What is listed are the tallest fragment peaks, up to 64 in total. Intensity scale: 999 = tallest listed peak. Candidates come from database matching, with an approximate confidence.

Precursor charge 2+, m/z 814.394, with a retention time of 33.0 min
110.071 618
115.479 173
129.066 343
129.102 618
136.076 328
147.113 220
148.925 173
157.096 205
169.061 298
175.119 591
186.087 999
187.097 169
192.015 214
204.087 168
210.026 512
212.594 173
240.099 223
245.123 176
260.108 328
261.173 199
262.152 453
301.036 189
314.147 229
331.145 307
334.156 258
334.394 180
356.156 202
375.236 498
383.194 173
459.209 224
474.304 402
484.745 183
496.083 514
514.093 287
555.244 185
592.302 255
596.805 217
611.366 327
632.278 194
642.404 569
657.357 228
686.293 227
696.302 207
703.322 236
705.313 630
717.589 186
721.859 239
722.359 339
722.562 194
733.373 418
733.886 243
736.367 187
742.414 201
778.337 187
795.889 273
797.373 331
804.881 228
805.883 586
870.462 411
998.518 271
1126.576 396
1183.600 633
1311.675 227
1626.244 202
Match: GQMQGQQMQHVISR
Assignment confidence: 99%
Elemental formula: C65H110N24O21S2
Theoretical neutral mass: 1626.7719 Da
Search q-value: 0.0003
Residues the ladder does not order: G1-Q2, M8-Q9
Peaks accounted for: 110.071: immonium H, 169.061: b(2)-NH3, 175.119: y(1), 186.087: b(2), 245.123: y(2)-NH3, 262.152: y(2), 314.147: internal-QGQ, 375.236: y(3), 474.304: y(4), 592.302: y(10) 2+, 611.366: y(5), 721.859: y(12) 2+, 722.359: y(12) 2+ iso1, 805.883: parent-NH3 2+, 870.462: y(7), 998.518: y(8), 1126.576: y(9), 1183.600: y(10), 1311.675: y(11)

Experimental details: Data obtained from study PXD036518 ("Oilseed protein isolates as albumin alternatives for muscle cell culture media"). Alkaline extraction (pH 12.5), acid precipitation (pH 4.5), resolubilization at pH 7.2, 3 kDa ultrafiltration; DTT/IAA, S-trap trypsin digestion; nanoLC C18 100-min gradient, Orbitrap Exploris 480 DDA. Conditions of this sample: organism: Brassica napus; material: rapeseed protein isolate; extract: alkaline extraction, acid precipitation, soluble at pH 7.2, ultrafiltration 3 kDa. The protease used was trypsin. These are HCD spectra acquired on Orbitrap Exploris 480.